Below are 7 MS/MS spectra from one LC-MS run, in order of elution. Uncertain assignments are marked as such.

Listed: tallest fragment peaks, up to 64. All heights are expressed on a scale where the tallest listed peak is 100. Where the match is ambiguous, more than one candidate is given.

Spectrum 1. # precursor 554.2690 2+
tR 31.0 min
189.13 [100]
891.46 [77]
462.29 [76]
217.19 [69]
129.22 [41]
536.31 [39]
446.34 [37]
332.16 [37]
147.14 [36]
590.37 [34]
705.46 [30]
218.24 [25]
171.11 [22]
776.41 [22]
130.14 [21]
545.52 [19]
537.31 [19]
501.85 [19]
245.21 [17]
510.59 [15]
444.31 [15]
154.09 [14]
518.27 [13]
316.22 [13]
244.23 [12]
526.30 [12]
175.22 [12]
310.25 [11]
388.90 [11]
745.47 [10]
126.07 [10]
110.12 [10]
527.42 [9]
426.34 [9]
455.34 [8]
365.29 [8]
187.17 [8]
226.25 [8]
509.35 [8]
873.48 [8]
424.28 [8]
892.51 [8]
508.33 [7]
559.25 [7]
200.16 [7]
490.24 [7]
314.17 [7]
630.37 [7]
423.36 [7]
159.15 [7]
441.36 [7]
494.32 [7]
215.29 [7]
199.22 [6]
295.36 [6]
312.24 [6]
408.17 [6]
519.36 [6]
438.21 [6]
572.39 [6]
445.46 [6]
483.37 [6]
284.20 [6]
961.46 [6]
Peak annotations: 147.14 is y1 +K, 365.29 is y3 +FA, 462.29 is y4 +P, 590.37 is y5 +K, 705.46 is y6 +D, 776.41 is y7 +A, 388.90 is y7 2+, 891.46 is y8 +D, 446.34 is y8 2+, 217.19 is b2 +SE, 332.16 is b3 +D, 518.27 is b5 +AD, 961.46 is b9, 129.22 is y1-H2O, 200.16 is y2-H2O, 444.31 is y4-H2O, 572.39 is y5-H2O, 501.85 is y9-H2O 2+, 199.22 is b2-H2O, 314.17 is b3-H2O, 189.13 is a2, 490.24 is a5, 545.52 is precursor-H2O 2+, 445.46 is y4-H2O M+1, 519.36 is b5 M+1, 892.51 is y8 M+1
Candidate peptides:
- SEDADKPFAK (almost certain)

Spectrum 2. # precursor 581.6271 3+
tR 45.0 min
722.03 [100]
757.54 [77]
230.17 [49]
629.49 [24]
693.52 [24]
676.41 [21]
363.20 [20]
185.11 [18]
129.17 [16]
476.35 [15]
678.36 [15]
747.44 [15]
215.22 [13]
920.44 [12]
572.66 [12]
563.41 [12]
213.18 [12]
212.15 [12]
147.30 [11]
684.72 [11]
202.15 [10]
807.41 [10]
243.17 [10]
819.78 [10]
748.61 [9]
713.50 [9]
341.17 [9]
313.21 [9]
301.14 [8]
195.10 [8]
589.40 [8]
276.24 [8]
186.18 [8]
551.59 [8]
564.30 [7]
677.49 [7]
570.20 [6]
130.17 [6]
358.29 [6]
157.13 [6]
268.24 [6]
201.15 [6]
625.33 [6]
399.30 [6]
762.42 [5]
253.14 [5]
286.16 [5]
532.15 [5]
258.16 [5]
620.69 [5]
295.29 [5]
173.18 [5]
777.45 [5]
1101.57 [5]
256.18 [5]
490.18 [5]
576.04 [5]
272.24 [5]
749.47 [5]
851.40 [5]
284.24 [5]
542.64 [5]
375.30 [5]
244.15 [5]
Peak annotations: 147.30 is y1 +K, 276.24 is y2 +E, 363.20 is y3 +S, 476.35 is y4 +L, 589.40 is y5 +L, 295.29 is y5 2+, 676.41 is y6 +S, 747.44 is y7 +A, 1101.57 is y10 +PEQ, 551.59 is y10 2+, 629.49 is y11 2+ +R, 693.52 is y12 2+ +Q, 722.03 is y13 2+ +G, 757.54 is y14 2+ +A, 230.17 is b2 +DN, 301.14 is b3 +A, 358.29 is b4 +G, 129.17 is y1-H2O, 258.16 is y2-H2O, 212.15 is b2-H2O, 213.18 is b2-NH3, 341.17 is b4-NH3, 851.40 is b8-NH3, 202.15 is a2, 677.49 is y6 M+1, 748.61 is y7 M+1
Candidate peptides:
- DNAGQRPEQASLLSEK (almost certain)

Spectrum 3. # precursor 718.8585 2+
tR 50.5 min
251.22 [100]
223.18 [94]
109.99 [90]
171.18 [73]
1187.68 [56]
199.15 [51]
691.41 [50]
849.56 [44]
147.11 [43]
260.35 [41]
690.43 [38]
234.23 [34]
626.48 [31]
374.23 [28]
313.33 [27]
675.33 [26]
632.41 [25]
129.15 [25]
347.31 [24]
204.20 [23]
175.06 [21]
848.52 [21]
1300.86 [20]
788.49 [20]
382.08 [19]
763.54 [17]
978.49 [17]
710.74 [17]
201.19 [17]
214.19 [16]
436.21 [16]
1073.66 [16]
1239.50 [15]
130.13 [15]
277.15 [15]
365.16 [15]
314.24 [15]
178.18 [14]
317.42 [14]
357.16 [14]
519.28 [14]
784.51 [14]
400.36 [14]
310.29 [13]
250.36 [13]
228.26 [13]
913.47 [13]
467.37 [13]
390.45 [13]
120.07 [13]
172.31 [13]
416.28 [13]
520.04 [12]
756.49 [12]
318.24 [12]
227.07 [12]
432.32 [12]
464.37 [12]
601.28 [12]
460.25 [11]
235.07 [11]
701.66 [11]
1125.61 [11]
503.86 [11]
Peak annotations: 147.11 is y1 +K, 204.20 is y2 +G, 317.42 is y3 +I, 464.37 is y4 +M(ox), 690.43 is y6 +PE, 848.52 is y8 +GT, 199.15 is b2 +VV, 313.33 is b3 +N, 460.25 is b4 +F, 129.15 is y1-H2O, 171.18 is a2, 432.32 is a4, 120.07 is immonium F
Candidate peptides:
- VVNFEGTPEM(ox)IGK (almost certain)

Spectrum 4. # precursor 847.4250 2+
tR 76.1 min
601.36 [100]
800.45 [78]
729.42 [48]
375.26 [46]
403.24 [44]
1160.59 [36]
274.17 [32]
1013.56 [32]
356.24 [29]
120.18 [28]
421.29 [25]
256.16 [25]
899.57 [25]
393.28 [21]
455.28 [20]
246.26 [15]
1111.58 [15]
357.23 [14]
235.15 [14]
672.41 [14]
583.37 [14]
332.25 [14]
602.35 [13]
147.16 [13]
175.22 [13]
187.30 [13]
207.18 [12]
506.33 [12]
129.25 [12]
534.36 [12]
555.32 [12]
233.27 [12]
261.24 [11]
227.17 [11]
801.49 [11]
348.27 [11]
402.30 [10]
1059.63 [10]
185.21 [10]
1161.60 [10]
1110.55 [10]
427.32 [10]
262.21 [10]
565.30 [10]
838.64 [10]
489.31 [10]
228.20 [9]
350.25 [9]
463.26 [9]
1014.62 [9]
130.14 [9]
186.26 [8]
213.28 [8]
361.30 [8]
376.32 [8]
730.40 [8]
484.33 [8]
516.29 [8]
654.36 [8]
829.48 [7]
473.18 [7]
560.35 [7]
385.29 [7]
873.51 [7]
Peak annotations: 147.16 is y1 +K, 246.26 is y2 +V, 375.26 is y3 +E, 601.36 is y5 +PE, 672.41 is y6 +A, 729.42 is y7 +G, 800.45 is y8 +A, 899.57 is y9 +V, 1013.56 is y10 +N, 1160.59 is y11 +F, 274.17 is b3 +ADS, 421.29 is b4 +F, 534.36 is b5 +I, 583.37 is y5-H2O, 654.36 is y6-H2O, 256.16 is b3-H2O, 403.24 is b4-H2O, 516.29 is b5-H2O, 393.28 is a4, 506.33 is a5, 838.64 is precursor-H2O 2+, 120.18 is immonium F, 376.32 is y3 M+1, 602.35 is y5 M+1, 730.40 is y7 M+1, 801.49 is y8 M+1, 1014.62 is y10 M+1, 1161.60 is y11 M+1
Candidate peptides:
- ADSFIFNVAGAPEEVK (almost certain)

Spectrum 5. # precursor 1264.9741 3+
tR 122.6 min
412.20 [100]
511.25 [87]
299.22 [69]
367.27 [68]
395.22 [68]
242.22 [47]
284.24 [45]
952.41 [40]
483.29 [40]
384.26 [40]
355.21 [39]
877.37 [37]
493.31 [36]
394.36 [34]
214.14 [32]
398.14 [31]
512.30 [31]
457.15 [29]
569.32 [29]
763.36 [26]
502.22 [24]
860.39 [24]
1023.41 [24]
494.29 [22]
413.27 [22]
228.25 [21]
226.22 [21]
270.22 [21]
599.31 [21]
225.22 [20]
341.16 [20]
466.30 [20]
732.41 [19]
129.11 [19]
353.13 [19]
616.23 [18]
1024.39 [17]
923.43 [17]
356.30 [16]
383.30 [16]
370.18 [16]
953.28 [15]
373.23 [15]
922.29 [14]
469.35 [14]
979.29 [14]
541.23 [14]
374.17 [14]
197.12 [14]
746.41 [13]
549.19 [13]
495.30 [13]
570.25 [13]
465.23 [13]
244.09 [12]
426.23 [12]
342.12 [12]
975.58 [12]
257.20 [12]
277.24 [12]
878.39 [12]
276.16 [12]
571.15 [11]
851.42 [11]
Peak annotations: 284.24 is y2 +HK, 569.32 is y5 +GVE, 732.41 is y6 +Y, 952.41 is y8 +GY, 1023.41 is y9 +A, 242.22 is b2 +QL, 299.22 is b3 +G, 412.20 is b4 +L, 511.25 is b5 +V, 129.11 is y1-H2O, 225.22 is b2-NH3, 394.36 is b4-H2O, 493.31 is b5-H2O, 214.14 is a2, 395.22 is b4-NH3 or y3-H2O, 570.25 is y5 M+1, 953.28 is y8 M+1, 1024.39 is y9 M+1
Candidate peptides:
- QLGLVPQEFNFNPFETVQQIVVNQAGYYGVEHK (highly likely)

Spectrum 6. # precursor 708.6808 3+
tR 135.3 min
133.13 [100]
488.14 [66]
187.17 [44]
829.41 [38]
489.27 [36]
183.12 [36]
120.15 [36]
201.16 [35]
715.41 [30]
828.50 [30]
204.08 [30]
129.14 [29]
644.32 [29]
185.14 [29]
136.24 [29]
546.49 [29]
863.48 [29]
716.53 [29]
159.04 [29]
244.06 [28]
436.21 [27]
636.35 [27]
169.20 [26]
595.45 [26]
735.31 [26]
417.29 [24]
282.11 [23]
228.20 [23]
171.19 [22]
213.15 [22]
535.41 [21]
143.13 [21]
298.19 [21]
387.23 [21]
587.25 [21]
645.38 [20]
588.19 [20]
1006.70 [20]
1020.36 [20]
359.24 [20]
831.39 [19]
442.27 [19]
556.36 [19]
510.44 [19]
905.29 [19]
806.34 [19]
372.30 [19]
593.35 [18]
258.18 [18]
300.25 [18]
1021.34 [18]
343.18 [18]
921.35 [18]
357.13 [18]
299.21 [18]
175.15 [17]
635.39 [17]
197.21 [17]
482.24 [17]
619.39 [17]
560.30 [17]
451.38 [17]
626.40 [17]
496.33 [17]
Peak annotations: 133.13 is y1 +N, 204.08 is y2 +A, 619.39 is y7, 187.17 is b2 +VS, 300.25 is b3 +I, 387.23 is b4 +S, 488.14 is b5 +T, 921.35 is b10, 1020.36 is b11 +V, 546.49 is b12 2+ +A, 169.20 is b2-H2O, 282.11 is b3-H2O, 159.04 is a2
Candidate peptides:
- VSISTTM(ox)GAGVAVDQAGLSASAN picked at isotope +1 (highly likely)

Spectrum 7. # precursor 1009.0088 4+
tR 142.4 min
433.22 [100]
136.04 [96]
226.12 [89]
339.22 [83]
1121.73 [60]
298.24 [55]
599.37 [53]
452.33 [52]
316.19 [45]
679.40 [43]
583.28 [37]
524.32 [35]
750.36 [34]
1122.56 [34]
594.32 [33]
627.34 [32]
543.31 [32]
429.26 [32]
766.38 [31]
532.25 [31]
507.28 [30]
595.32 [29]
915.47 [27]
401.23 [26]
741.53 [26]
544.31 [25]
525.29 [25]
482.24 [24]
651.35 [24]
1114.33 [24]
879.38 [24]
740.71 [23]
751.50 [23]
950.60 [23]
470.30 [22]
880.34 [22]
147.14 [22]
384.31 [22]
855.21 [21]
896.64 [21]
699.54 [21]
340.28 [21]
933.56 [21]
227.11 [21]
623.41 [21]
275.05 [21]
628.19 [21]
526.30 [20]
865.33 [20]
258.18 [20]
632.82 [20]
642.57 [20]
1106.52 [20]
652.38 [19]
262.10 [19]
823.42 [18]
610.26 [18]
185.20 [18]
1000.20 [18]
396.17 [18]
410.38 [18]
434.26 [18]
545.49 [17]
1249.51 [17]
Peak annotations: 147.14 is y1 +K, 275.05 is y2 +Q, 433.22 is y4 +SA, 532.25 is y5 +V, 679.40 is y6 +F, 750.36 is y7 +A, 879.38 is y8 +E, 1249.51 is y11 +QLE, 896.64 is y16 2+, 316.19 is b3 +TTL, 429.26 is b4 +L, 543.31 is b5 +N, 950.60 is b8 +PYF, 258.18 is y2-NH3, 623.41 is b6-NH3, 933.56 is b8-NH3, 401.23 is a4, 1121.73 is b20 2+ or y10, 136.04 is immonium Y, 434.26 is y4 M+1
Candidate peptides:
- TTLLNPYFGEFGGMYVPQILM(ox)PALNQLEEAFVSAQK (about even)
- TTLLNPYFGEFGGM(ox)YVPQILMPALNQLEEAFVSAQK (less likely)
Same sequence; the site is what is uncertain.

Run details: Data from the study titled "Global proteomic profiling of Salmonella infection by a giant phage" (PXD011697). The sample was obtained from Salmonella phage SPN3US. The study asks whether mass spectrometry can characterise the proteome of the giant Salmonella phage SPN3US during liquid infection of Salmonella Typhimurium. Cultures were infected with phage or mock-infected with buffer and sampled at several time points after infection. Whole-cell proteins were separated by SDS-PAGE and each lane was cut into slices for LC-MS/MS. Experimental condition: material: cells; medium: M9CA medium with glucose. Digestion of the proteins employed trypsin. Spectra were acquired on Orbitrap Fusion Lumos. MS2 resolution: low (0.5 m/z tolerance).